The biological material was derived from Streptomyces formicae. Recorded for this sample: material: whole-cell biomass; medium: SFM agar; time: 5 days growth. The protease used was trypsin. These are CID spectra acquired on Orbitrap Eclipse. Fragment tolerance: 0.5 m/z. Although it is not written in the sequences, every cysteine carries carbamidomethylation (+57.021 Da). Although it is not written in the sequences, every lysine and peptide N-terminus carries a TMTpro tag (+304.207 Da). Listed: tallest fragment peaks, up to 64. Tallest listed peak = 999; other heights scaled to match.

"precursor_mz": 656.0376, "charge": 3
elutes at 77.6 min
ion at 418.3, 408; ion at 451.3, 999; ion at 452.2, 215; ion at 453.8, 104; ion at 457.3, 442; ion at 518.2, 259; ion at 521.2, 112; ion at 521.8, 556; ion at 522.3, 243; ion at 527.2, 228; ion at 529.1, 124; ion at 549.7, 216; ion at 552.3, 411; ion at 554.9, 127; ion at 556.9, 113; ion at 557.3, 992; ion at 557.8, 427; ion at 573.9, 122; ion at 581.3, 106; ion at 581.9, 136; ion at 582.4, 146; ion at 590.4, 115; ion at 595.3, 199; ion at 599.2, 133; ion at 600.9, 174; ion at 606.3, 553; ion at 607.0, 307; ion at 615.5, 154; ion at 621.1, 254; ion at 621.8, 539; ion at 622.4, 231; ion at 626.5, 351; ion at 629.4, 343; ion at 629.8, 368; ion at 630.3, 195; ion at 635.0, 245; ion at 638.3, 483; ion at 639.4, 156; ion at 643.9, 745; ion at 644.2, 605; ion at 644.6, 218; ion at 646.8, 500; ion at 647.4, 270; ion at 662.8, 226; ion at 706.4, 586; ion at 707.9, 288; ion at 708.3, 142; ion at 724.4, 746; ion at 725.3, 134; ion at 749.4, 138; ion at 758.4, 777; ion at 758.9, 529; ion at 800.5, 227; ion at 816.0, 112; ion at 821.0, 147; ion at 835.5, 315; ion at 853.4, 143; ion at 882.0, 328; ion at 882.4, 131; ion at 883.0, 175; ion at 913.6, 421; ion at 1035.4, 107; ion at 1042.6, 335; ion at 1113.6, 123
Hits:
1) LPGDLIEAEDGTK (prob. 99%)
Mods: only the fixed ones
Theoretical neutral mass: 1965.0916 Da
Cleavages seen: 8 of 12
From protein: Methionine--tRNA ligase (metG, A0A291QCJ5)
Taxon: Streptomyces formicae
Order not shown by the fragments: P2-L5, D10-G11
Peak labels: [(451.3, "y1"), (552.3, "y2"), (724.4, "y4"), (853.4, "y5"), (527.2, "y7++"), (418.3, "b1"), (800.5, "b5"), (913.6, "b6"), (457.3, "b6++"), (1042.6, "b7"), (521.8, "b7++"), (1113.6, "b8"), (557.3, "b8++"), (621.8, "b9++"), (707.9, "b11++"), (758.4, "b12++"), (749.4, "b12-H2O++"), (452.2, "y1 13C"), (725.3, "y4 13C")]